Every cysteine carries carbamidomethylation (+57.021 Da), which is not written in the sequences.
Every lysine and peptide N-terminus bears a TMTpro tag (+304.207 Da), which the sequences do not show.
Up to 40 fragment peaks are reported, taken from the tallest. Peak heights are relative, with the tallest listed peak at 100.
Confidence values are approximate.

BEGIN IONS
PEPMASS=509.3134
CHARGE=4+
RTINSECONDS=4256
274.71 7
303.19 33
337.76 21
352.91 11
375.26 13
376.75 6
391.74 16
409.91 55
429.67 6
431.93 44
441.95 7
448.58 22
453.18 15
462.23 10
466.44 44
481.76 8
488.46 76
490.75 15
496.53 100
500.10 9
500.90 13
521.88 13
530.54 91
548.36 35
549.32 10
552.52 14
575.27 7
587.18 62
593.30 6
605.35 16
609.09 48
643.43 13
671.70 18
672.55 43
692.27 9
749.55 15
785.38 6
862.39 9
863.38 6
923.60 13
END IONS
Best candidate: NSSVGLIQLNRPK (firm)
Monoisotopic mass: 2033.2243 Da
Mass error: +0.1 ppm
Share of listed intensity explained: 64%
Fragment ions: y2++ = 274.71, y3++ = 352.91, b5++ = 375.26, y7+++ = 391.74, y4++ = 409.91, y8+++ = 429.67, b6++ = 431.93, y9+++ = 448.58, y5++ = 466.44, b7++ = 488.46, y6++ = 530.54, y2 = 548.36, y2 M+1 = 549.32, b8++ = 552.52, b3-H2O = 575.27, y7++ = 587.18, b3 = 593.30, b9++ = 609.09, y8++ = 643.43, b4 = 692.27, b5 = 749.55, b6 = 862.39, b6 M+1 = 863.38

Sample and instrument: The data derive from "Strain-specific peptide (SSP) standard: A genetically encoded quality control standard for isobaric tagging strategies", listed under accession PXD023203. The origin of the sample is Mus musculus. A TMTpro 16-plex reference sample built from liver proteomes of eight genetically divergent mouse strains serves as a standard to measure reporter-ion interference, using peptides carrying strain-specific missense variants. The same mixed standard was injected in triplicate with three acquisition methods (high-resolution MS2, SPS-MS3, real-time-search MS3), each with and without FAIMS ion mobility. Mouse liver proteins digested with trypsin, peptides labelled with TMTpro 16-plex, pooled 1:1 across channels, C18 SPE; Orbitrap Eclipse LC-MS with hrMS2, SPS-MS3 or RTS-MS3 acquisition, with or without FAIMS. Conditions of this sample: material: liver; mixed channels: liver from 8 mouse strains (129S1/SvImJ, A/J, C57BL/6J, CAST/EiJ, NOD/ShiLtJ, NZO/HlLtJ, PWK/PhJ, WSB/EiJ). enzyme=trypsin. The spectra come from Orbitrap Eclipse, and fragmentation was by CID. Fragment masses are of low resolution, good to about 0.5 m/z.